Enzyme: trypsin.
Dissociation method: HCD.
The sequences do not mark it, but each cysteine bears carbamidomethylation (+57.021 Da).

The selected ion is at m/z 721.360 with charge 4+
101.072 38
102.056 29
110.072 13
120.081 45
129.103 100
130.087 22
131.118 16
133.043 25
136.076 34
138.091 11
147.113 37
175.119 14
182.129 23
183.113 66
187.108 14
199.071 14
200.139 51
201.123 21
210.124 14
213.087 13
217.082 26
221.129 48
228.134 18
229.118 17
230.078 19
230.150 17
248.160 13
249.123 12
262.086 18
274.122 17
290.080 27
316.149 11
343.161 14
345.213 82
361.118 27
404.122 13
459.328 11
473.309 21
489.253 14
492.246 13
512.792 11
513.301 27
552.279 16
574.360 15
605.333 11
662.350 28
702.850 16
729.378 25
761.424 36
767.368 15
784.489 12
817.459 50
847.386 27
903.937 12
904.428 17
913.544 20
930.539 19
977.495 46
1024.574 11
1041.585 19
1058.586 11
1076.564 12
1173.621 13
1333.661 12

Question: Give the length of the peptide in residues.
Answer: 25 residues.

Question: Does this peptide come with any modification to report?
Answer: No modification to report.

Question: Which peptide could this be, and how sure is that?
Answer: TFKDLGVTDVLCEACDQLGWTKPTK
Probability correct: 99%

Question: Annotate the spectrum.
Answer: y1-H2O 129.103, y3 345.213, int. VT-H2O 183.113, y7 817.459, a2 221.129, b9 977.495, imm. F 120.081, imm. Q 101.072, y1 147.113, b7 761.424, imm. E 102.056, b6 662.350, y14++ 847.386, int. CE 290.080, int. CEA 361.118, int. TD 217.082, imm. C(cam) 133.043, y1-NH3 130.087, y4 473.309, int. VT 201.123, y8 930.539, y9-NH3 1041.585, int. CE-CO 262.086, y2-H2O 230.150, int. LC 274.122, int. DL 229.118, y12++ 702.850, y5 574.360, y13++ 767.368, int. TD-H2O 199.071, b9++ 489.253, y10 1173.621, b4 492.246, y2 248.160, int. CDQ 404.122, y11 1333.661, y15++ 903.937, b10 1076.564, b2 249.123, int. VTD 316.149, y9 1058.586, b5 605.333

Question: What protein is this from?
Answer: Probable ATP-dependent RNA helicase DDX47 (DDX47, Q9H0S4), residues 25 to 49.